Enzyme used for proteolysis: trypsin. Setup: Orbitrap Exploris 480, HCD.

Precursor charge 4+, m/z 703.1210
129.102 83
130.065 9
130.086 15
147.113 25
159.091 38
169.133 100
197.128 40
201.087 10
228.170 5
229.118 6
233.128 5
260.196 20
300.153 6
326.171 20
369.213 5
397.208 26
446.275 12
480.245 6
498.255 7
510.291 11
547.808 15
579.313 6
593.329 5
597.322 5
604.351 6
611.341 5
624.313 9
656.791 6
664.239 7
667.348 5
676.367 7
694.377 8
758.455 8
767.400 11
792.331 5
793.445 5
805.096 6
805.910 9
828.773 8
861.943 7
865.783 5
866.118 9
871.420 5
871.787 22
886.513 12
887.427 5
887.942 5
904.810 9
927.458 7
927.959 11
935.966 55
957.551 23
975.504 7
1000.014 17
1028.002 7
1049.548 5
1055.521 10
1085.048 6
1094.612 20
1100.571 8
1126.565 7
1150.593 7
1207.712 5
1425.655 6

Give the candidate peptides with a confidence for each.
PVEALTTVKPYC[Carbamidomethyl]NEIHAQAQLWLK [high, 99%]

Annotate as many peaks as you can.
147.113 (y1+); 260.196 (y2+); 446.275 (y3+); 758.455 (y6+); 886.513 (y7+); 957.551 (y8+); 1094.612 (y9+); 547.808 (y9++); 604.351 (y10++); 805.910 (y13++); 935.966 (y15++); 624.313 (y15+++); 1000.014 (y16++); 1049.548 (y17++); 1150.593 (y19++); 767.400 (y19+++); 805.096 (y20+++); 828.773 (y21+++); 871.787 (y22+++); 904.810 (y23+++); 197.128 (b2+); 326.171 (b3+); 397.208 (b4+); 510.291 (b5+); 611.341 (b6+); 129.102 (y1-H2O+); 130.086 (y1-NH3+); 927.458 (y15-NH3++); 593.329 (b6-H2O+); 694.377 (b7-H2O+); 793.445 (b8-H2O+); 169.133 (a2+); 369.213 (a4+); 201.087 (internal EA); 228.170 (internal VK); 229.118 (internal VE); 300.153 (internal VEA); 664.239 (internal PYC[Carbamidomethyl]NE); 159.091 (imm W); 927.959 (y15-NH3++ 13C)

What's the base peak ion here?
Peak at m/z 169.133, assigned a2+: the first 2 residues (PV), charge 1+, minus CO.